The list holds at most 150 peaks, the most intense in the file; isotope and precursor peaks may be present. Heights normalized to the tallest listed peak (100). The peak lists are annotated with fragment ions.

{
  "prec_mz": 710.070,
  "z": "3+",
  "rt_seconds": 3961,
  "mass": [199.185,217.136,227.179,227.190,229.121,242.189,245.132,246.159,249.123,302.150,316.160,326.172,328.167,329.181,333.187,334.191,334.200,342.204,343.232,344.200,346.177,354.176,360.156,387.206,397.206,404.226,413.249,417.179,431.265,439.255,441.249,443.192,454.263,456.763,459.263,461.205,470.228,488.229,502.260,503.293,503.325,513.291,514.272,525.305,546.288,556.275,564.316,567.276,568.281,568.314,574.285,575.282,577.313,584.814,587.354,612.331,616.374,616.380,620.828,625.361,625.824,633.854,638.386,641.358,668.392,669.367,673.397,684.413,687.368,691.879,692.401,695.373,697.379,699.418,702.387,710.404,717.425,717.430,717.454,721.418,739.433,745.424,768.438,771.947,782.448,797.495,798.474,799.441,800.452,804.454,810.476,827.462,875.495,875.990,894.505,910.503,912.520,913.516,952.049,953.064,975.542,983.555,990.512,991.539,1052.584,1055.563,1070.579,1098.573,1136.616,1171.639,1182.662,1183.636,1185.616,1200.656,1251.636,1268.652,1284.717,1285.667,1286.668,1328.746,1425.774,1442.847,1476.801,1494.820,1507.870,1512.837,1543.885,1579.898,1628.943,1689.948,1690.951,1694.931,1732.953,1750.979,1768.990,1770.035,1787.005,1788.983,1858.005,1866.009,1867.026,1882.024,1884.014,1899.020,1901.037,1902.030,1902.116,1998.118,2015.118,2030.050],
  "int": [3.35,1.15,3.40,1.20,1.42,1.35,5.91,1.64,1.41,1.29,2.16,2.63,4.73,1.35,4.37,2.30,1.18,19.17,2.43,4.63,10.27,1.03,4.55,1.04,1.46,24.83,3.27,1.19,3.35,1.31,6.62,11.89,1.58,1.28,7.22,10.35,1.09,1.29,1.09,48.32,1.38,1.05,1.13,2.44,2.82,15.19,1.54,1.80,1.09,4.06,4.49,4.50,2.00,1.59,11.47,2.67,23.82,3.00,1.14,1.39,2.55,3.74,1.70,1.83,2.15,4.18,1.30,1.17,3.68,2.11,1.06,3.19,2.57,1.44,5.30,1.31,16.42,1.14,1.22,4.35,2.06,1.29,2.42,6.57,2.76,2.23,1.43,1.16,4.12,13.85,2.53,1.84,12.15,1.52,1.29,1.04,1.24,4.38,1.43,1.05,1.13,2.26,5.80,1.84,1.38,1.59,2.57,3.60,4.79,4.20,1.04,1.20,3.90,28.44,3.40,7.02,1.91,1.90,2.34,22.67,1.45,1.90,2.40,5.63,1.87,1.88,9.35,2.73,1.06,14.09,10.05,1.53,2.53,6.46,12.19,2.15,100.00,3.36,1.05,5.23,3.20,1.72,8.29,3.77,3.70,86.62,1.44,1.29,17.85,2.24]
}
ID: no reliable match
Precursor neutral mass: 2127.188 Da

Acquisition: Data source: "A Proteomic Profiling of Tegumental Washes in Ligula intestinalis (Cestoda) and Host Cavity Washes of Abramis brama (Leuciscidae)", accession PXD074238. Sample details: extract: PBS wash with protease inhibitors. The protease used was trypsin. The instrument used was timsTOF Pro.